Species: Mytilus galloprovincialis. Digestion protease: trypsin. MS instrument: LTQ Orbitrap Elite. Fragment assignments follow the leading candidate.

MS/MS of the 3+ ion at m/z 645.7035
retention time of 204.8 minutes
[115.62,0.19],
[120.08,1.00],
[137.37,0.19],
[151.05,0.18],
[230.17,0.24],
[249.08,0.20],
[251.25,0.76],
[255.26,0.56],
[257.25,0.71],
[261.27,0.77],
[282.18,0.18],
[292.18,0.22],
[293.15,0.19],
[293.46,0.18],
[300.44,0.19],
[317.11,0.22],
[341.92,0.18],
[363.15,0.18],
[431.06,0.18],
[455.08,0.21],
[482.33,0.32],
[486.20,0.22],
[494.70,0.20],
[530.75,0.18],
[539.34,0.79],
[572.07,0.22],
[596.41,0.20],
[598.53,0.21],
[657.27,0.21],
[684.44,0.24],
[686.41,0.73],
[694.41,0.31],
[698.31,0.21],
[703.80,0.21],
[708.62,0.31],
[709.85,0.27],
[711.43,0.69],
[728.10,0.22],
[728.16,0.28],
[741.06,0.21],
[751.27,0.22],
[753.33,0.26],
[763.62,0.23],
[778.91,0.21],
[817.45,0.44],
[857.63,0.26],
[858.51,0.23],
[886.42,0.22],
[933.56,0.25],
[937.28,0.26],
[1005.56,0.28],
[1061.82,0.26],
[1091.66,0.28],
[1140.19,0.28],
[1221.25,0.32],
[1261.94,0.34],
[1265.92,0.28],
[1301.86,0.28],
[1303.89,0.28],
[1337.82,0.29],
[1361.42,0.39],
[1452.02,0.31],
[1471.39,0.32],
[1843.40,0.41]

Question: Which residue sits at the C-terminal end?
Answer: K, lysine.

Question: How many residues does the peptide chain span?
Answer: Residue count: 11.

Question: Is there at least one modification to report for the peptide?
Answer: Yes. Present: a TMT 6/10/11-plex tag on the N-terminus and a TMT 6/10/11-plex tag on K11.

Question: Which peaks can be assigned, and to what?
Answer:
- 539.34: y2
- 686.41: y3
- 817.45: y4
- 596.41: b3
- 711.43: b4
- 858.51: b5
- 1005.56: b6
- 482.33: b2-NH3
- 694.41: b4-NH3
- 120.08: immonium F
- 230.17: intact tag

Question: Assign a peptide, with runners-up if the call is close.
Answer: (tmt)-RLPDFFLMFYK(tmt)
Probability correct: 0.99